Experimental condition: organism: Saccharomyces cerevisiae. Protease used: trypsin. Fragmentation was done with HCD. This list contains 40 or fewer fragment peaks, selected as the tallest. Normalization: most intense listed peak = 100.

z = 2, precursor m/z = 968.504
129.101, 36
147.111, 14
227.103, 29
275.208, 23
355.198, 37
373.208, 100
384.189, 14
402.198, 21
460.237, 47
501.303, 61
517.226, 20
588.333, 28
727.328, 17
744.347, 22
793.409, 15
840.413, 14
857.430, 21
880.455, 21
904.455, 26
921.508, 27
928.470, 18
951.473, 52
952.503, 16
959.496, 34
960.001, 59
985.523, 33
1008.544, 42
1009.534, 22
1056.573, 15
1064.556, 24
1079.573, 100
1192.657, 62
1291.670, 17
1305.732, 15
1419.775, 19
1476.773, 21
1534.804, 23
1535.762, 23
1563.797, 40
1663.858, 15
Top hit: KGSKEDNLIASGYLSPEK - 0.99
Chemical formula: C84H138N22O30 | Calculated mass: 1934.9949 Da | Intensity explained: 55% | Bonds covered: 11 of 17 | Residues the ladder does not order: G2-S3, E5-D6, N7-L8, G12-L14, P16-E17
Ions assigned: 147.11 y1 | 373.21 y3 | 460.24 y4 | 793.41 y7 | 880.46 y8 | 951.47 y9 | 1064.56 y10 | 1291.67 y12 | 1535.76 y14 | 1663.86 y15 | 904.46 y17(2+) | 985.52 b9 | 1056.57 b10 | 1476.77 b14 | 1563.80 b15 | 129.10 y1-H2O | 355.20 y3-H2O | 959.50 precursor-H2O(2+) | 960.00 precursor-NH3(2+) | 227.10 int PE | 402.20 int GSKE